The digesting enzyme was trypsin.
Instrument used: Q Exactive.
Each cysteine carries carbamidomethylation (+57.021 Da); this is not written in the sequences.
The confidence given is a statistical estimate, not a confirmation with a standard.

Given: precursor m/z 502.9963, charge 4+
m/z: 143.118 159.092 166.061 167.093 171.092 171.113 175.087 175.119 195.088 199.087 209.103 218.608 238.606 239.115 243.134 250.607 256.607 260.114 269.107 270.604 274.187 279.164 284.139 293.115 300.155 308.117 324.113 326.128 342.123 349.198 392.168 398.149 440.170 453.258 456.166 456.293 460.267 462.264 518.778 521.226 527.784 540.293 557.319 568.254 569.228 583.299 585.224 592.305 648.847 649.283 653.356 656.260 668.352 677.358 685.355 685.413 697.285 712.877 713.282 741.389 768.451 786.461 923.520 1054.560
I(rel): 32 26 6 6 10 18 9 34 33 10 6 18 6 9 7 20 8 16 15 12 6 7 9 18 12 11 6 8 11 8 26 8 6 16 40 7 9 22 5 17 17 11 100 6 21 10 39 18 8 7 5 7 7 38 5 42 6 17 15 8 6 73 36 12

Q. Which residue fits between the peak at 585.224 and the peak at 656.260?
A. Difference 71.036, in line with alanine (A) (residue mass 71.037).

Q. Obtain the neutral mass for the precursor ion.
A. Evaluating 4 × (m/z − 1.00728) gives 2007.956 Da.

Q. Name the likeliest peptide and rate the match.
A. HGM(ox)WGAGLEMHTKPWVR (firm, 99%)

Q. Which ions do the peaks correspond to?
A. int(GL-CO) = 143.118, imm W = 159.092, a2+ = 167.093, int(GL) = 171.113, y1+ = 175.119, b2+ = 195.088, int(HT) = 239.115, int(LE) = 243.134, int(MH) = 269.107, y2+ = 274.187, y4++ = 279.164, int(PW) = 284.139, b5++ = 293.115, int(GLE) = 300.155, b3-H2O+ = 324.113, b3+ = 342.123, int(EMH) = 398.149, y7-H2O++ = 453.258, y3+ = 460.267, y7++ = 462.264, y8-H2O++ = 518.778, b5-CH4SO+ = 521.226, y8++ = 527.784, y4-NH3+ = 540.293, y4+ = 557.319, y9-H2O++ = 583.299, b5+ = 585.224, y9++ = 592.305, y10++ = 648.847, b7-CH4SO+ = 649.283, b6+ = 656.260, y11-H2O++ = 668.352, y11++ = 677.358, y5+ = 685.413, y12++ = 712.877, b7+ = 713.282, y13++ = 741.389, y6-H2O+ = 768.451, y6+ = 786.461, y7+ = 923.520, y8+ = 1054.560

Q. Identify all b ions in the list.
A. b2, b3, b5, b6 and b7.